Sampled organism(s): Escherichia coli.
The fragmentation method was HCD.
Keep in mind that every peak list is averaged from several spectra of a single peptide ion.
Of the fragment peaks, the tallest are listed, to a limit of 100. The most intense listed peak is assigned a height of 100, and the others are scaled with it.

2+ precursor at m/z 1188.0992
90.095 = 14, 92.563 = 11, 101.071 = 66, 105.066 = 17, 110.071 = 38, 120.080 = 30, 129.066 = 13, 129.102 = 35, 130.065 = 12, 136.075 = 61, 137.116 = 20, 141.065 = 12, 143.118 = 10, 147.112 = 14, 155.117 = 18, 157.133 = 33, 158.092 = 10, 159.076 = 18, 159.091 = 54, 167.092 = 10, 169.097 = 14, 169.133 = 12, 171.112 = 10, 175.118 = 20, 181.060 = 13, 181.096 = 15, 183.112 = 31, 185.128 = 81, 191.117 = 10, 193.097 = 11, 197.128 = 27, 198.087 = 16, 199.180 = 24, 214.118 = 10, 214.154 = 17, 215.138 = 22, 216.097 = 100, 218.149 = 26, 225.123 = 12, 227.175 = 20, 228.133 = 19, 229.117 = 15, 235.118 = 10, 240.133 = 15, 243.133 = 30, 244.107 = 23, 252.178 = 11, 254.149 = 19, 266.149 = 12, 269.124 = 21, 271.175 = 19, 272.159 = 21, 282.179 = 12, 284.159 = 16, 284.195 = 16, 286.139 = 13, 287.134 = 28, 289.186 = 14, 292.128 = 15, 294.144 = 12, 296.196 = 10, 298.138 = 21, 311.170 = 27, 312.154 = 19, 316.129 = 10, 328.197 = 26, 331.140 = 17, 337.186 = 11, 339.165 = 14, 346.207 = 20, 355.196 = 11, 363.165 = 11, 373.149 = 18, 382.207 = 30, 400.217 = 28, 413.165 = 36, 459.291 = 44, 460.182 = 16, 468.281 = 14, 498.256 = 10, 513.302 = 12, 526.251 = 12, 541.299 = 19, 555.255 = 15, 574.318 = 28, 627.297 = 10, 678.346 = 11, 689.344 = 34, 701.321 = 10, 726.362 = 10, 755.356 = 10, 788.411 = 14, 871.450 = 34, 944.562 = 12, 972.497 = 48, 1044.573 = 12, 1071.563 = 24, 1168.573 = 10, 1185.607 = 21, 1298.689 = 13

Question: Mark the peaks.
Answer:
* 147.11 = y1
* 218.15 = y2
* 346.21 = y3
* 459.29 = y4
* 574.32 = y5
* 689.34 = y6
* 788.41 = y7
* 185.13 = b2
* 272.16 = b3
* 400.22 = b4
* 513.30 = b5
* 129.10 = y1-H2O
* 328.20 = y3-H2O
* 871.45 = y8-H2O
* 254.15 = b3-H2O
* 382.21 = b4-H2O
* 157.13 = a2
* 269.12 = internal ASQ-H2O
* 287.13 = internal ASQ
* 331.14 = internal SGW
* 373.15 = internal GWE
* 460.18 = internal SGWE
* 101.07 = Imm-Q
* 159.09 = Imm-W

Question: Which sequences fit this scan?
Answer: LASQLSGWELNVM[Carbamidomethyl]TVDDLQAK
Confidence: very high
Could also be: none found

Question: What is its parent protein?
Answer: Transcription termination/antitermination protein NusA (nusA, P0AFF6), residues 327 to 347.

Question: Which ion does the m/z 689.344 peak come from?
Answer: m/z 689.344: y6, the last 6 residues (DDLQAK), charge 1+.

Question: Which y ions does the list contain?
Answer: y1, y2, y3, y4, y5, y6 and y7.